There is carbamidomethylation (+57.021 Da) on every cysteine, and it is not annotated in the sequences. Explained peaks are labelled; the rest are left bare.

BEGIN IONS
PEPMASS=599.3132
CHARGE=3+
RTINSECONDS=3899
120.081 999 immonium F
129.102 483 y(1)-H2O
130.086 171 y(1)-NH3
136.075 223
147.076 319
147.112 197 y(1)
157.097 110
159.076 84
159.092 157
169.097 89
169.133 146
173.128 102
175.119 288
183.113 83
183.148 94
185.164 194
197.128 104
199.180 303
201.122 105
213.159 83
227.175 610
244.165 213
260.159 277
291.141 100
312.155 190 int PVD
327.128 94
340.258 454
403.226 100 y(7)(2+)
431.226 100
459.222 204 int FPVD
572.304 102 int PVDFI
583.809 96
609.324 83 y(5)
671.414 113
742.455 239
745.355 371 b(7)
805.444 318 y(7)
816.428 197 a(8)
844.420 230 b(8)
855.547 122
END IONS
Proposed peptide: RGQSSTQVFPVDFISK
ID confidence: 90%
Modified residues: none
Chemical formula: C80H126N22O25
Calculated monoisotopic mass: 1794.9264 Da
Precursor error: -4.8 ppm
Explained intensity: 43%
Backbone bonds with an ion: 5 of 15
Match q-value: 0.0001
From protein: Predicted gene, 61610 (Gm61610, A0ABA7IXF1)
Protein positions: 372-387
Taxon: Mus musculus
Measured neutral mass: 1794.918 Da
Order taken from the database: R1-Q7, P10-V11, D12-S15

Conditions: The sample was taken from Mus musculus. The digestion used trypsin. Acquisition details: instrument Q Exactive HF, fragmentation HCD.